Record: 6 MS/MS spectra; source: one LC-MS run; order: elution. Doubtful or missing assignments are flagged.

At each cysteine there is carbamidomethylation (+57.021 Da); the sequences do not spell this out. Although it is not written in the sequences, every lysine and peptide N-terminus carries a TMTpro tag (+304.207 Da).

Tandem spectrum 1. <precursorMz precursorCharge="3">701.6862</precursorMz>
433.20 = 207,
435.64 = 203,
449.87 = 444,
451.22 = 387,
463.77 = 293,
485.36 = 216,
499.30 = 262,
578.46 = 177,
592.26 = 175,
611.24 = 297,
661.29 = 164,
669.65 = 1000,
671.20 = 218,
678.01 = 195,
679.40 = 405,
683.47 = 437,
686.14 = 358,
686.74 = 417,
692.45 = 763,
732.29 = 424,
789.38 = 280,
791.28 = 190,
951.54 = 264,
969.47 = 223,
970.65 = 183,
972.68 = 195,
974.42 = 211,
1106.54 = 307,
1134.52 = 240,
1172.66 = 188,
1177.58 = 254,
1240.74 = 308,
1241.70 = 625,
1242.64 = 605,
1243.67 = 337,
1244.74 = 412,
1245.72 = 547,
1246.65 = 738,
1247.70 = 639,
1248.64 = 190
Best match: TVQQHAGETDPVTT(fo)MR 0.15; alternatively TVQQHAGETDPVT(fo)TMR 0.10; alternatively T(fo)VQQHAGETDPVTTMR 0.10
The doubt is over which residue is modified.
Ion assignments for the first candidate: y_6 = 732.29 | y_10 = 1134.52 | b_5^2 = 449.87 | b_6 +A = 969.47 | b_6^2 = 485.36 | b_8^2 +GE = 578.46 | b_10^2 +TD = 686.74 | b_6-H2O = 951.54

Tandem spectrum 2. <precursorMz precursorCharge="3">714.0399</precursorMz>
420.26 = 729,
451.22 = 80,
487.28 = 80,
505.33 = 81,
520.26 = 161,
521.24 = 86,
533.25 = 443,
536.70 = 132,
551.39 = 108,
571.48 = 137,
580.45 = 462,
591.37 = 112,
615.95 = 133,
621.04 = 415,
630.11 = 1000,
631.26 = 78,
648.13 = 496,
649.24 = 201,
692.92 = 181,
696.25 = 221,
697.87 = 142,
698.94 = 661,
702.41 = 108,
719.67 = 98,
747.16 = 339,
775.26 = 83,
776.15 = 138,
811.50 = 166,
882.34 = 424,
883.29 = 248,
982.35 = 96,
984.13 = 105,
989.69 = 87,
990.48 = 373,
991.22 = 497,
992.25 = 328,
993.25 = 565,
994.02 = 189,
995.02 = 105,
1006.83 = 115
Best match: VRPAS(fo)SAASVYAGAGGSGSR 0.20; alternatively VRPASS(fo)AASVYAGAGGSGSR 0.10; alternatively VRPASSAAS(fo)VYAGAGGSGSR 0.05
The doubt is over which residue is modified.
Ion assignments for the first candidate: y_6 = 520.26 | y_7 +A = 591.37 | y_8 +G = 648.13 | y_10 +YA = 882.34 | b_8^2 = 536.70 | b_9^2 +S = 580.45 | b_10^2 +V = 630.11 | b_12^2 +YA = 747.16 | b_13^2 +G = 775.26 | b_10-H2O^2 = 621.04 | b_11-H2O^2 or y_9-NH3 = 702.41 | y_10+i = 883.29

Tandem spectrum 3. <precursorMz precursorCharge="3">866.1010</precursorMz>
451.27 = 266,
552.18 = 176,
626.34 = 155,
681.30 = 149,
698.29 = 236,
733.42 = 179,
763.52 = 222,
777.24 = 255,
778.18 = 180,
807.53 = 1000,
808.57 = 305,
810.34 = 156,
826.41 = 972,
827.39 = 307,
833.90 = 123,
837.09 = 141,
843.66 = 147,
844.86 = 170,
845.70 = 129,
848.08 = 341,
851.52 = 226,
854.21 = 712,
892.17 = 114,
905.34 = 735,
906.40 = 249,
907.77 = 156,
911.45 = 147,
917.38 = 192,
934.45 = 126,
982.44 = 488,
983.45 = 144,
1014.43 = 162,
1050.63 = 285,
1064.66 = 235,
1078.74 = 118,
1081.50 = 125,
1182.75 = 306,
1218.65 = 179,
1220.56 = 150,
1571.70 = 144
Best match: no peptide assigned

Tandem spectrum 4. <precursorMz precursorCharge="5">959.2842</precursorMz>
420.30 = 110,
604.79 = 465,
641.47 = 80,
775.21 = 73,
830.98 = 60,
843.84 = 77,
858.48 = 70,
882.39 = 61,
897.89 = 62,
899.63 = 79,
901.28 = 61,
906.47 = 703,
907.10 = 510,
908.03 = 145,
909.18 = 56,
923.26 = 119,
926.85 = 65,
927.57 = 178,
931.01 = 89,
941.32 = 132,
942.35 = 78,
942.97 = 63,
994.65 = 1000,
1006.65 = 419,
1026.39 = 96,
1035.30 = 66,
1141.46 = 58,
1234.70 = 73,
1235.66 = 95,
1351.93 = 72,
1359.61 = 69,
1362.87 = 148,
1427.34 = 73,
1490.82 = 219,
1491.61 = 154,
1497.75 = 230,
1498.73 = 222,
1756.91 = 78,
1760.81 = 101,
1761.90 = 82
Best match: LSAGAAPSEESPERPVEPTEEQQQQPPTEDPQFLHQAK picked at isotope +1 0.50
Ion assignments: y_13^2 = 906.47 | y_21^3 = 927.57 | y_29^3 = 1235.66 | b_14^2 = 843.84 | b_17^2 +PVE = 1006.65 | b_21^2 = 1234.70 | b_23^2 +QQ = 1362.87 | b_25^2 +QQ = 1490.82 | b_30^2 = 1760.81

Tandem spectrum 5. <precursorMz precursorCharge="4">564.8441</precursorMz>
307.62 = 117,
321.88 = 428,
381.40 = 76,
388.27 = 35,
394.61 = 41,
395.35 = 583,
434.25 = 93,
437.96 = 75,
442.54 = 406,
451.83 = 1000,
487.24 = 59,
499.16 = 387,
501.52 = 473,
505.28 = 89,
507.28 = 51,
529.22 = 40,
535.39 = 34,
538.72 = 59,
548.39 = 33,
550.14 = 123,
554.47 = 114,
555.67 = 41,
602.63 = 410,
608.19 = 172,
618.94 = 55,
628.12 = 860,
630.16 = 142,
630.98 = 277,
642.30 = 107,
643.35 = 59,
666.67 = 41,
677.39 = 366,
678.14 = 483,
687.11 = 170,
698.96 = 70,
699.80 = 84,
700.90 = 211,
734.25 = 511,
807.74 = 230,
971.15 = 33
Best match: EAHFLVEELKK picked at isotope +1 0.99
Calculated mass: 2254.3507 Da
Matched intensity: 77%
Ion assignments: y_2^2 +KK = 442.54 | y_3^2 +L = 499.16 | y_5^2 +EE = 628.12 | y_6^2 +V = 677.39 | y_7^2 +L = 734.25 | y_8^2 +F = 807.74 | y_8^3 = 538.72 | y_10^3 +AH = 608.19 | b_1 +E = 434.25 | b_2 +A = 505.28 | b_3 +H = 642.30 | b_3^2 = 321.88 | b_4^2 +F = 395.35 | b_5^2 +L = 451.83 | b_6^2 +V = 501.52 | b_8^2 +EE = 630.16 | b_9^2 +L = 687.11 | b_10^3 +K = 602.63 | y_5-H2O^2 = 618.94 | b_2-H2O = 487.24 | b_3+i = 643.35

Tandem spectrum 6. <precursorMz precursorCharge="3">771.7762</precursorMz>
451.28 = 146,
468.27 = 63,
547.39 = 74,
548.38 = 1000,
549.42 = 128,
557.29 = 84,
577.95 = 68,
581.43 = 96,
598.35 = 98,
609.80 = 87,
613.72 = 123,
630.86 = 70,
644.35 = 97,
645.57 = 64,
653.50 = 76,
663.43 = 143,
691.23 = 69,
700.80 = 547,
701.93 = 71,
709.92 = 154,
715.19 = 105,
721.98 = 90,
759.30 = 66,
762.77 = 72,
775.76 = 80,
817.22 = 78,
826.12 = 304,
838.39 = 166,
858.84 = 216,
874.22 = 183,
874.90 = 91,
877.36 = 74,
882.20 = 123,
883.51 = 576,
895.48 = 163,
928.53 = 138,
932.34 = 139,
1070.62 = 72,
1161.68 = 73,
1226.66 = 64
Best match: GTEVFPILGSLMTDPK 0.90
Calculated mass: 2312.2947 Da
Matched intensity: 65%
Ion assignments: y_1 +K = 451.28 | y_2 +P = 548.38 | y_3 +D = 663.43 | y_5 +MT = 895.48 | b_5 = 838.39 | b_6^2 +P = 468.27 | b_8 +IL = 1161.68 | b_8^2 = 581.43 | b_9^2 +G = 609.80 | b_10^2 +S = 653.50 | b_11^2 +L = 709.92 | b_13^2 +MT = 826.12 | b_14^2 +D = 883.51 | b_15^2 +P = 932.34 | b_10-H2O^2 = 644.35 | b_11-H2O^2 = 700.80 | y_2+i = 549.42

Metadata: Organism(s): Mus musculus. Experimental condition: material: liver; mixed channels: liver from 8 mouse strains (129S1/SvImJ, A/J, C57BL/6J, CAST/EiJ, NOD/ShiLtJ, NZO/HlLtJ, PWK/PhJ, WSB/EiJ). Enzyme: trypsin. Measured on Orbitrap Eclipse (CID). Low-resolution MS/MS; allow 0.5 m/z on fragment masses.